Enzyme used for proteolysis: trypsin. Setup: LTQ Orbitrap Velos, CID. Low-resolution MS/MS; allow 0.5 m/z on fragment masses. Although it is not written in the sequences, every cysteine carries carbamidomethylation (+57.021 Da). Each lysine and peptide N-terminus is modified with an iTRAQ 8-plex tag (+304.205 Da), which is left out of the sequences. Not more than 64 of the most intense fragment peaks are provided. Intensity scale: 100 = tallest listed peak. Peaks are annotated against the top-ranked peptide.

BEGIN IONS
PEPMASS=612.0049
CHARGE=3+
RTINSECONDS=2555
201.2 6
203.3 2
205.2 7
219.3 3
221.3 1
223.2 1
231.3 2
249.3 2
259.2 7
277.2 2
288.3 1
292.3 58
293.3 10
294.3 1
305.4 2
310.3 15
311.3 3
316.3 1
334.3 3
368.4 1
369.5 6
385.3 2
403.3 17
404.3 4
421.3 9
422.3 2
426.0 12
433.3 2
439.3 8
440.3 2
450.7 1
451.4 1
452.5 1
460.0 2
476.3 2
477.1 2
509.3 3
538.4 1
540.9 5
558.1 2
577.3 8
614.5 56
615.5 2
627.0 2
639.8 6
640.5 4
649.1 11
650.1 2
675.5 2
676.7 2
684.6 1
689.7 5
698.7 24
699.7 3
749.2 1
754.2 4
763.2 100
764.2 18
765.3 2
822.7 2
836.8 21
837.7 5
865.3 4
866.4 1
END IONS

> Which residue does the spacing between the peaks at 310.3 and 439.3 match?
The distance between the peaks is 129.0, which fits the residue mass of glutamate (E), 129.0.

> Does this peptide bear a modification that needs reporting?
The answer is no.

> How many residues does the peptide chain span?
11 residues long.

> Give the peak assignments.
763.2: b8++
292.3: y3-H2O
698.7: b7++
836.8: b9++
310.3: y3
426.0: b2++
649.1: b6++
421.3: y4-H2O
439.3: y4
440.3: y4 M+1
822.7: a2
422.3: y4-H2O M+1

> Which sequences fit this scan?
KITEDTVEFGS - 0.99

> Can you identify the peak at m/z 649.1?
The signal at m/z 649.1 is annotated b6++: the first 6 residues (KITEDT), charge 2+.

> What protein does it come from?
ATP-binding cassette sub-family D member 3 (Abcd3, P16970, Rattus norvegicus), residues 649 to 659.

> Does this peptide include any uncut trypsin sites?
1; cleavage was missed after K1.